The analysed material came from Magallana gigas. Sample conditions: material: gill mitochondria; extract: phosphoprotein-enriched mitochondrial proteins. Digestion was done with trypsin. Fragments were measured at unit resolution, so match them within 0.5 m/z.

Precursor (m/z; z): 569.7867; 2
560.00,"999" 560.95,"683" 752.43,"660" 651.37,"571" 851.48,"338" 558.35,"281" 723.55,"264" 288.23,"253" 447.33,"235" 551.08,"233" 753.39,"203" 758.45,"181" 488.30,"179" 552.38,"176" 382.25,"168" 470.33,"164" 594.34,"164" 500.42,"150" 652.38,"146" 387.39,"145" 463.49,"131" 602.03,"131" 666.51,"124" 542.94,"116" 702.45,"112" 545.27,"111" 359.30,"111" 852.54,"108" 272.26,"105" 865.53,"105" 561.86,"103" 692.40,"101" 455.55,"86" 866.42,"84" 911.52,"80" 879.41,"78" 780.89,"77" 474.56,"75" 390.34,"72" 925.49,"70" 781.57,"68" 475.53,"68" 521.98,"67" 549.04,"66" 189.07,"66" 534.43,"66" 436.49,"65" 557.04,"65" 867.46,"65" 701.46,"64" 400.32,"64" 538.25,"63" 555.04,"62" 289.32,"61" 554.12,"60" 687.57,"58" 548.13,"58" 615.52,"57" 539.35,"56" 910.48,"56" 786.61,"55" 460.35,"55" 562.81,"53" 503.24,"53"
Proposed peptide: MGVVTGFGGGTR
Posterior probability: 99%
Other possibilities: none found
Modified residues: none; Precursor error: -1.1 ppm; Matched intensity: 38%; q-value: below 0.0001
Fragment annotation:
ion	m/z
y4+	390.34
y5+	447.33
y6+	594.34
y7+	651.37
y8+	752.43
y9+	851.48
b2+	189.07
b3+	288.23
b4+	387.39
b5+	488.30
b6+	545.27
b7+	692.40
b5-H2O+	470.33
a4+	359.30
a5+	460.35
y7+ isotope	652.38
y8+ isotope	753.39
y9+ isotope	852.54